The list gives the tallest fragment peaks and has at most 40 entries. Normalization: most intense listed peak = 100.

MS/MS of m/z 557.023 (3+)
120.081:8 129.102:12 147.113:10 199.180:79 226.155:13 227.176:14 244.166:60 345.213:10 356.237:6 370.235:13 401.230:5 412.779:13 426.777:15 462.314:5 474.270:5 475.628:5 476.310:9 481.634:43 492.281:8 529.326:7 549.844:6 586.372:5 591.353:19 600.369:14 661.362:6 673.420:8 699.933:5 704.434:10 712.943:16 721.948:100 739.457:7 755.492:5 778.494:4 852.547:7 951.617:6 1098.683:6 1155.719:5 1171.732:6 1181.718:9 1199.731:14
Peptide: LLPFRKPLIVFTPK
ID confidence: confident, 99%
Modified residues: none; Formula: C84H137N19O16; Calculated mass: 1668.0491 Da; Share of listed intensity explained: 78%; Backbone bonds with an ion: 11 of 13; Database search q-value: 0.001; Precursor neutral mass: 1668.047 Da
Interpreted peaks: [(120.081, "immonium F"), (129.102, "y1-H2O+"), (147.113, "y1+"), (199.180, "a2+"), (226.155, "y2-H2O+"), (227.176, "b2+"), (244.166, "y2+"), (345.213, "y3+"), (401.230, "int. PFR"), (426.777, "b7++"), (474.270, "y4-H2O+"), (481.634, "y12+++"), (492.281, "y4+"), (529.326, "int. PFRK"), (591.353, "y5+"), (673.420, "y11++"), (704.434, "y6+"), (712.943, "y12-H2O++"), (721.948, "y12++"), (739.457, "int. PFRKPL"), (755.492, "b6+"), (778.494, "y13++"), (852.547, "b7+")]

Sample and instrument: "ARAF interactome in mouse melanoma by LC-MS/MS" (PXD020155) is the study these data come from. This one is from Mus musculus. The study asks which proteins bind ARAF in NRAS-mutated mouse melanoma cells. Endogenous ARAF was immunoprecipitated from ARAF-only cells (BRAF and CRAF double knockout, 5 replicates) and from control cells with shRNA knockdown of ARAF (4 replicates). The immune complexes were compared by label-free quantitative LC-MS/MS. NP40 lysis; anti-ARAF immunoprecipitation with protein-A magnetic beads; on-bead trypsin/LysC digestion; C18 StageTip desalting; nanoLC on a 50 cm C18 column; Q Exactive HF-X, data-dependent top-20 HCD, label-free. The sample: strain: NRAS-mutated mouse melanoma cells; material: cultured melanoma cells; medium: HAM F-12 with 10% fetal bovine serum; extract: anti-ARAF immunoprecipitation, on-bead tryptic digest. Digestion protease: trypsin. Instrument = Q Exactive HF-X; fragmentation = HCD.